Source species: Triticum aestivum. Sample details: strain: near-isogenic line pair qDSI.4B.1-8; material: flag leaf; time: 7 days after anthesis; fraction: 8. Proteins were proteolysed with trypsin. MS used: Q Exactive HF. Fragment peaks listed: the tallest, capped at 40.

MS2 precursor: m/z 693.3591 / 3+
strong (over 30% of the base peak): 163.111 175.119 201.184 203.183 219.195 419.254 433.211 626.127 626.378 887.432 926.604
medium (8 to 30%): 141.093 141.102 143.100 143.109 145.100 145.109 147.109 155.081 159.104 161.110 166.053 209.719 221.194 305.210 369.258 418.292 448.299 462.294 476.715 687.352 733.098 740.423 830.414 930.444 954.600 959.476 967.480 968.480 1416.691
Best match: (itraq8)-NATAGTC(mmts)EEMIK(itraq8)R [low, 45%]
Observed mass: 2077.055 Da
Peak identities:
175.119  y1
305.210  whole tag
419.254  b1
462.294  a2
687.352  prec-H2O+++
830.414  y12++
1416.691  y9